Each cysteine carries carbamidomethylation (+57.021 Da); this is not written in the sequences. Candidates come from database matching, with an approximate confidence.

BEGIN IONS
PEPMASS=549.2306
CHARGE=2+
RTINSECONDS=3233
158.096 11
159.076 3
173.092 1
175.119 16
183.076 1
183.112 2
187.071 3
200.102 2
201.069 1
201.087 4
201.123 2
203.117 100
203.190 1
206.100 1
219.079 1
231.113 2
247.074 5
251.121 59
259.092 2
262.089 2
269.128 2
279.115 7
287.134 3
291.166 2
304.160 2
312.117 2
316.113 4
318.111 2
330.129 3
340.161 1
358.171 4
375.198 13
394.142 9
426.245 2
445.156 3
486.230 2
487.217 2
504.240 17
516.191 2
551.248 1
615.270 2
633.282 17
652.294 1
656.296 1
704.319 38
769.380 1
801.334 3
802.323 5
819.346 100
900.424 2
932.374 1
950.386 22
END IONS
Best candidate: FMDAEEAER, 99%
Modified residues: none | Chemical formula: C45H68N12O18S | Precursor mass error: -2.6 ppm | Backbone bonds with an ion: 8 of 8 | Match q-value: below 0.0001 | Source protein: enoyl-CoA hydratase (SPO0147, Q5LWT8) | Taxon: Ruegeria pomeroyi | Order not shown by the fragments: none
Labelled peaks: 159.076: internal-DA-CO, 173.092: internal-AE-CO, 175.119: y1, 183.076: internal-AE-H2O, 187.071: internal-DA, 201.087: internal-AE, 219.079: internal-MD-CO, 247.074: internal-MD, 251.121: a2, 259.092: internal-EE, 279.115: b2, 287.134: y2-NH3, 304.160: y2, 312.117: internal-AEE-H2O, 316.113: internal-DAE, 318.111: internal-MDA, 330.129: internal-AEE, 358.171: y3-NH3, 375.198: y3, 394.142: b3, 445.156: internal-DAEE, 486.230: y4-H2O, 487.217: y4-NH3, 504.240: y4, 615.270: y5-H2O, 633.282: y5, 704.319: y6, 801.334: y7-H2O, 802.323: y7-NH3, 819.346: y7, 932.374: y8-H2O, 950.386: y8

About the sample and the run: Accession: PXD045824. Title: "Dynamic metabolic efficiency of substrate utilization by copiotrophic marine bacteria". Organisms in this study: Alteromonas macleodii and Ruegeria pomeroyi DSS-3. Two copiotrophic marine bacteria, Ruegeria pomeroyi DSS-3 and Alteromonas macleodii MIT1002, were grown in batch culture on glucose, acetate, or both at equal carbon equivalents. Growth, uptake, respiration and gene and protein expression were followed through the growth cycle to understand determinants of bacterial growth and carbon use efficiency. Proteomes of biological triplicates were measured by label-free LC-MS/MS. Experimental condition: strain: DSS-3; material: cells; medium: acetate. Digestion protease: trypsin. Tandem mass spectra were obtained on Orbitrap Fusion.